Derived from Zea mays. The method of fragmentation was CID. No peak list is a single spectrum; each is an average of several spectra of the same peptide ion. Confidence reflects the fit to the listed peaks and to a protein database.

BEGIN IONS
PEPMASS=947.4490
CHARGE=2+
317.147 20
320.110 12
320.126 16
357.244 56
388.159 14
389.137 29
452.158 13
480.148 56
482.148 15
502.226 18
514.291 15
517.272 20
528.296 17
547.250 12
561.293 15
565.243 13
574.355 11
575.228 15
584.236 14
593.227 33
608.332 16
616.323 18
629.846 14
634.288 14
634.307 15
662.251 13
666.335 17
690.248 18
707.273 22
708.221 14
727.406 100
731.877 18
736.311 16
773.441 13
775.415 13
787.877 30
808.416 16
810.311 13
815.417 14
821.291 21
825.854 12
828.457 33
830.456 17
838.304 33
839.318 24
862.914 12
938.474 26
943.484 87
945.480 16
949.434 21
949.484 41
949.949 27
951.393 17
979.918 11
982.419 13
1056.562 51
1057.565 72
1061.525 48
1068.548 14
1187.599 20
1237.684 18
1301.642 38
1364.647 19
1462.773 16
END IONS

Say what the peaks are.
357.244 y(3), 517.272 y(4), 727.406 y(6), 828.457 y(7), 943.484 y(8), 1056.562 y(9), 1187.599 y(10), 1301.642 y(11), 787.877 y(13)++, 480.148 b(4), 593.227 b(5), 707.273 b(6), 838.304 b(7), 951.393 b(8), 575.228 b(5)-H2O, 690.248 b(6)-NH3, 821.291 b(7)-NH3, 452.158 a(4), 565.243 a(5), 810.311 a(7), 388.159 int(C[Carbamidomethyl]LN), 839.318 b(7) 13C

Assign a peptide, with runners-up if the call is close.
* DGFC[Carbamidomethyl]LNMIDTPLC[Carbamidomethyl]PLK [99%]

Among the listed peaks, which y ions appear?
y3, y4, y6, y7, y8, y9, y10, y11 and y13.

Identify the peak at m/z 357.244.
The ion at m/z 357.244 is y(3), corresponding to the last 3 residues (PLK), charge 1+.